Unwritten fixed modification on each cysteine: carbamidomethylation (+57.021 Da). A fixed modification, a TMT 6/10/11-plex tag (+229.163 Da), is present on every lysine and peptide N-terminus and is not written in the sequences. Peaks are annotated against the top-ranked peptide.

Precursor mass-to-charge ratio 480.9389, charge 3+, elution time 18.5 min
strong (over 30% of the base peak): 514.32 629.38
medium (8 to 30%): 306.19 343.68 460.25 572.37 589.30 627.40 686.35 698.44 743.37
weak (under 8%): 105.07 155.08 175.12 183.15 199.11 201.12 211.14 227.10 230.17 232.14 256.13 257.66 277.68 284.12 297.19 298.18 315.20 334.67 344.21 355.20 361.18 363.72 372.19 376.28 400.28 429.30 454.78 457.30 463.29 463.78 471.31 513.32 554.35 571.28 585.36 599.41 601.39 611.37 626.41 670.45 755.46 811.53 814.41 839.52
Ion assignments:
internal-GP	155.08
y1	175.12
internal-PE-CO	199.11
internal-PE	227.10
tag ion	230.17
y2	232.14
internal-GPE	284.12
y6-H2O²⁺	334.67
y6²⁺	343.68
b1	344.21
y3	361.18
y7²⁺	372.19
a2	429.30
b2	457.30
y4	460.25
b3	514.32
y5-H2O	571.28
y5	589.30
a4	599.41
b4	627.40
a5	670.45
y6	686.35
b5	698.44
y7	743.37
b6	755.46
y8	814.41
Peptide: NLGLAGPEVEGR - 99%
Mods: only the fixed ones
Calculated monoisotopic mass: 1439.7935 Da
Precursor mass error: +0.9 ppm
Cleavages seen: 11 of 11
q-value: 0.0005
Protein match: Pherophorin domain-containing protein (CHLRE_24g755997v5, A0A2K3CN56)
Protein positions: 185-196
Measured neutral mass: 1439.795 Da

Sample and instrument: The biological material was derived from Chlamydomonas reinhardtii. Experimental condition: material: extracellular vesicles from culture medium. Digestion was done with trypsin. Instrument and fragmentation method: Orbitrap Fusion, HCD.